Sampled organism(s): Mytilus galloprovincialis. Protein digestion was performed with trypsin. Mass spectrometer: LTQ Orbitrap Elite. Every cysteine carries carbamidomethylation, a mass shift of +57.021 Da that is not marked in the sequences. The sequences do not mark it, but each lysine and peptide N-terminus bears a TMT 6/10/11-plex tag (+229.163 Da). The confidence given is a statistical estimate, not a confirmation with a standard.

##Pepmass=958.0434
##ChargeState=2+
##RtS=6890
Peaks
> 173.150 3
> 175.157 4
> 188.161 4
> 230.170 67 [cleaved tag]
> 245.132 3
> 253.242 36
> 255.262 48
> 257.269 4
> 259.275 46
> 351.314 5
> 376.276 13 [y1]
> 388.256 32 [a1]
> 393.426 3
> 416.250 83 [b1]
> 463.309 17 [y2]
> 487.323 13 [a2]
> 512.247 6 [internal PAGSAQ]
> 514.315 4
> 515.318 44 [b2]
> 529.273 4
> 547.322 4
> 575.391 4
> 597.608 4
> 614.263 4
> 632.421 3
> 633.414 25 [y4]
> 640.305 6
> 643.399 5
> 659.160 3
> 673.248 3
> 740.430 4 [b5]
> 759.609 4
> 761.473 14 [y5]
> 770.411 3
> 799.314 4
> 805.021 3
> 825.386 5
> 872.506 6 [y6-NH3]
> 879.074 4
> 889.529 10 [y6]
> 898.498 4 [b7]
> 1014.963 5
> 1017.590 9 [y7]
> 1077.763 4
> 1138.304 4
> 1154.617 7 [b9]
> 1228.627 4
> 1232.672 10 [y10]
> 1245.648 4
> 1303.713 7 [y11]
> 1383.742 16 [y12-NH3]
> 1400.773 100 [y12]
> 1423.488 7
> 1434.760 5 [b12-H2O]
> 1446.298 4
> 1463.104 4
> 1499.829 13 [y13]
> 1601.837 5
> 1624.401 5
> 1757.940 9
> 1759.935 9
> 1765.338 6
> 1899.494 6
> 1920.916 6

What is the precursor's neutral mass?
With 1.00728 as the proton mass, (m/z − 1.00728) × 2 = 1914.072 Da.

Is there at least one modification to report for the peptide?
No reportable modification.

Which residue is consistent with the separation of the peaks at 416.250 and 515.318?
Peak-to-peak difference 99.068; matches valine (V), residue mass 99.068.

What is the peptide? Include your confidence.
WVPAGSAQQQGLSK
ID confidence: confident, 99%
Not ruled out: none

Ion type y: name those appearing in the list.
y1, y2, y4, y5, y6, y7, y10, y11, y12 and y13.

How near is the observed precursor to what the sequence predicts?
The calculated value is m/z 958.0437, and the resulting error is -0.3 ppm.

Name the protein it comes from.
Enabled (MGAL_10B029525, A0A8B6FUH7), residues 28 to 41.

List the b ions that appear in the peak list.
b1, b2, b5, b7 and b9.